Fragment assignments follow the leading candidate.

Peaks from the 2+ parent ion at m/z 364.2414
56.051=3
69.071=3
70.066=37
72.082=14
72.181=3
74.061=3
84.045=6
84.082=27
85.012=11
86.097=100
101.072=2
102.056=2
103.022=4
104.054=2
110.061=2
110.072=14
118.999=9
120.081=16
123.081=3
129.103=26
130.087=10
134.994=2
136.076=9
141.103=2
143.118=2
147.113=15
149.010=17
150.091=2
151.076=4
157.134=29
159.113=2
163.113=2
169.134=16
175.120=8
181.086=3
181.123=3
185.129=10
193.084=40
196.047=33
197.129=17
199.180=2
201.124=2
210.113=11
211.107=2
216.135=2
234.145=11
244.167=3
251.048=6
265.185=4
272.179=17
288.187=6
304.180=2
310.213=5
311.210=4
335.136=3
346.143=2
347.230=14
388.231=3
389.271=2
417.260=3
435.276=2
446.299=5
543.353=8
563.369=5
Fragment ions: 147.113 = y(1) +K, 234.145 = y(2) +S, 347.230 = y(3) +L, 446.299 = y(4) +V, 543.353 = y(5) +P, 272.179 = y(5)²⁺, 185.129 = b(2) +LA, 129.103 = y(1)-H2O, 130.087 = y(1)-NH3, 216.135 = y(2)-H2O, 157.134 = a(2), 169.134 = int PV-CO, 197.129 = int PV, 201.124 = int LS, 310.213 = int PVL, 70.066 = Imm-P, 72.082 = Imm-V, 84.082 = Imm-K-NH3, 86.097 = Imm-L/I
Proposed peptide: LAPVLSK [very likely]
Elemental formula: C34H62N8O9
Calculated monoisotopic mass: 726.4640 Da
Mass error: +5.9 ppm
Cleavages seen: 5 of 6
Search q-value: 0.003
From protein: Tryptophan synthase beta chain (trpB, Q1PX47)
Species: Kuenenia stuttgartiensis
Observed mass: 726.468 Da

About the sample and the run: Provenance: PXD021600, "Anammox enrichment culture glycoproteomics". The study covers Candidatus Kuenenia stuttgartensis and Candidatus Brocadia sapporoensis. Proteins were cut into peptides with trypsin. Fragment spectra were generated by HCD and measured on Q Exactive.